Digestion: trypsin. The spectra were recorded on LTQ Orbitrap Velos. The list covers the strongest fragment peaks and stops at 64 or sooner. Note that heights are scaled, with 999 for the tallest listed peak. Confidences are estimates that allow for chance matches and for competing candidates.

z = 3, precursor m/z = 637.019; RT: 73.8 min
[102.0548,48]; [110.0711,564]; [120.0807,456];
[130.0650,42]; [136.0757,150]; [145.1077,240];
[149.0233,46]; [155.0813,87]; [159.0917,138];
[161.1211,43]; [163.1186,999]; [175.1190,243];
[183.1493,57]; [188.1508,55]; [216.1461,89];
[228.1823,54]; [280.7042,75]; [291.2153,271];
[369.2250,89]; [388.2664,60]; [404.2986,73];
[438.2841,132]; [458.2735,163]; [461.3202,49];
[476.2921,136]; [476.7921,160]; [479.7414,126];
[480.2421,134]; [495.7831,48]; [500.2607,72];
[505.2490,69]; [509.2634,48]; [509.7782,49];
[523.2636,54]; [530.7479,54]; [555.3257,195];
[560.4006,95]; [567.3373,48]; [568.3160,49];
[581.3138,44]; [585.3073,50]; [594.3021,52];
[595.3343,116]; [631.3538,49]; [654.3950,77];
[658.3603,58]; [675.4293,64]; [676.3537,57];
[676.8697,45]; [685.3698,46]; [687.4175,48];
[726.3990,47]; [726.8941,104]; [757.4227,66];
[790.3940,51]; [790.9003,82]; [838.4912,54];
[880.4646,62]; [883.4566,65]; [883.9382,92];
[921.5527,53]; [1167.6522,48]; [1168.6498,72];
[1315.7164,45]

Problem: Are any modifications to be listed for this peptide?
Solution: Yes. Modification(s): an iTRAQ 4-plex tag on the N-terminus and an iTRAQ 4-plex tag on K12.

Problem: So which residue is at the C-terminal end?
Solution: R, arginine.

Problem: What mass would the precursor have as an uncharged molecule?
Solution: M = (m/z − 1.00728) × 3 = 1908.035 Da.

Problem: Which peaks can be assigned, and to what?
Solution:
imm E 102.0548
imm H 110.0711
imm F 120.0807
imm Y 136.0757
intact tag 145.1077
y1 175.1190
a1 188.1508
b1 216.1461
y3 2+ 280.7042
b3 458.2735
y6 2+ 476.2921
y6 2+ iso1 476.7921
b7 2+ 479.7414
b7 2+ iso1 480.2421
y3 560.4006
a4 567.3373
b4 595.3343
y4 675.4293
y10 2+ 726.3990
y5 838.4912
y8 1167.6522

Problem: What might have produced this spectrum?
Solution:
1. [iTRAQ4plex]-ALEHFTDLYDIK[iTRAQ4plex]R, probability 0.99

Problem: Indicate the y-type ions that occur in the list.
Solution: y1, y3, y4, y5, y6, y8 and y10.